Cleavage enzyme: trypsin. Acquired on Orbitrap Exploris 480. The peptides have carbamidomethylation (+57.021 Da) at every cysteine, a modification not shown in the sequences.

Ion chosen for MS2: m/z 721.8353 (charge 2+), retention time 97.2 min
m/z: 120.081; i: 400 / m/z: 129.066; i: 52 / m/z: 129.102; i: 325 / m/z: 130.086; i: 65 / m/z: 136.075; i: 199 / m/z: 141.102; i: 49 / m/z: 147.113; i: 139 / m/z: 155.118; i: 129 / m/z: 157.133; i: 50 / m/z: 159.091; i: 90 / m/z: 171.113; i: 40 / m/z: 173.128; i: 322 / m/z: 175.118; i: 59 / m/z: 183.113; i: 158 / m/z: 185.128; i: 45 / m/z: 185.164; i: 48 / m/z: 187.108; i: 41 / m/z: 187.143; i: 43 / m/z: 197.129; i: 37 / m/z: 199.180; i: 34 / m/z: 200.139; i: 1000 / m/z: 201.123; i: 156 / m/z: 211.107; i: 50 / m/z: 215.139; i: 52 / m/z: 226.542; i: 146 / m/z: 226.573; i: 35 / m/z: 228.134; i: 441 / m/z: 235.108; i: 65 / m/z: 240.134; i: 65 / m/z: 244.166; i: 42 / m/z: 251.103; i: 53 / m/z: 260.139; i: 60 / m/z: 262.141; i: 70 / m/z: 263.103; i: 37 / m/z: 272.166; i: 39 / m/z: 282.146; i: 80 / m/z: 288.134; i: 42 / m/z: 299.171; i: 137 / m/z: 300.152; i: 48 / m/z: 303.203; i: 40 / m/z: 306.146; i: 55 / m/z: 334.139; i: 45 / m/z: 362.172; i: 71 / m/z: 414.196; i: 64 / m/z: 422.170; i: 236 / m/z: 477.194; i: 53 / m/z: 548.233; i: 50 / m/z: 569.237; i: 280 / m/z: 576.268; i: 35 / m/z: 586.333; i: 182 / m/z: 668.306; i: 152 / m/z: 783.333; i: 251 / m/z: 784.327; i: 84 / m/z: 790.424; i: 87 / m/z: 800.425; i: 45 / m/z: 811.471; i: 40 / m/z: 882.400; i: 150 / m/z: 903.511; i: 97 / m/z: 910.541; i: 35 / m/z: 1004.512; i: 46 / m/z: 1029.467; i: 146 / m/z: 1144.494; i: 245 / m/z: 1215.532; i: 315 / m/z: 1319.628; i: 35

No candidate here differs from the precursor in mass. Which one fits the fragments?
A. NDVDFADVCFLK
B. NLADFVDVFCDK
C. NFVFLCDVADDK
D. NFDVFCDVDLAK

Choose B, NLADFVDVFCDK. Matching b and y ions: 1 for A, 13 for B, 2 for C and 1 for D.

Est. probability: 99%
Interpreted peaks: a2 at 200.139, b2 at 228.134, F immonium at 120.081, y1-H2O at 129.102, y10 at 1215.532, y4 at 569.237, y6 at 783.333, y9 at 1144.494, y3 at 422.170, y5 at 668.306, y7 at 882.400, y8 at 1029.467, y1 at 147.113, b3 at 299.171, b3-NH3 at 282.146, int(DFV) at 362.172, y2 at 262.141, y1-NH3 at 130.086, int(DF-CO) at 235.108, b4 at 414.196, int(DFVD) at 477.194, b2-NH3 at 211.107, int(LA-CO) at 157.133, int(LAD) at 300.152, int(LA) at 185.128, int(ADF) at 334.139, int(DF) at 263.103
Probable co-eluting peptide: SIAYAIKVDEAGFVDPWGVK [z=3] - b2 at 201.123, y3 at 303.203, y5 at 586.333, y7 at 800.425, y9 at 1004.512, y12 at 1319.628